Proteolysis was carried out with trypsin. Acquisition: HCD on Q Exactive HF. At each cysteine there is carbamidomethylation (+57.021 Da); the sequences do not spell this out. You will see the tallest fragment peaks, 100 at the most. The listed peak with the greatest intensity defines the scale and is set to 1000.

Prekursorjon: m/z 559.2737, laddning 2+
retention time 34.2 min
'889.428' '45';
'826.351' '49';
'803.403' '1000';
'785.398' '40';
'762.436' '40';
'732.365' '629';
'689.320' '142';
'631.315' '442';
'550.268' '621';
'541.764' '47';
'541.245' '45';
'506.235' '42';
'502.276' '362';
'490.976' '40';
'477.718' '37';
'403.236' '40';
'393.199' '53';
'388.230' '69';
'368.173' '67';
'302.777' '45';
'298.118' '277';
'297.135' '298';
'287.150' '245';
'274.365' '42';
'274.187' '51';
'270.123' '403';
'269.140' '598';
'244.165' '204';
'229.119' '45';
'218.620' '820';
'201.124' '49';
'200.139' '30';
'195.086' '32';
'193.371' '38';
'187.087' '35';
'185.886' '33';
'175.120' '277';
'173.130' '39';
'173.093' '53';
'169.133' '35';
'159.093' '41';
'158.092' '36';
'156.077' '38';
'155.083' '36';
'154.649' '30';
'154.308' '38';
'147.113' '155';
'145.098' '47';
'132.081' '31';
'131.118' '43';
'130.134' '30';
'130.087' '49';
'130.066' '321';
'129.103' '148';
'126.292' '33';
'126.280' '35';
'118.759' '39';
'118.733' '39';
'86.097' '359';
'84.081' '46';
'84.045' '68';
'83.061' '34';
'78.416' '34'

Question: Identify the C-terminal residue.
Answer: Arginine (R).

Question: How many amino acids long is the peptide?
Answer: Number of residues: 9.

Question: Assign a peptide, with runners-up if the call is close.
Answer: QWATENNVR - 0.99

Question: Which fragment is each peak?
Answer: {"175.120": "y1+", "274.187": "y2+", "388.230": "y3+", "502.276": "y4+", "631.315": "y5+", "732.365": "y6+", "803.403": "y7+", "158.092": "y1-NH3+", "785.398": "y7-H2O+", "393.199": "y7-H2O++", "297.135": "b2-H2O+", "298.118": "b2-NH3+", "368.173": "b3-H2O+", "826.351": "b7-H2O+", "287.150": "a2+", "550.268": "precursor-H2O++", "145.098": "internal-AT-CO", "155.083": "internal-AT-H2O", "173.093": "internal-AT", "84.045": "imm E-H2O", "159.093": "imm W"}

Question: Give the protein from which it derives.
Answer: Long-chain-fatty-acid--CoA ligase (ACSL1, Q9VVT8), residues 617 to 625 (not unique: other genes encoding it, 2).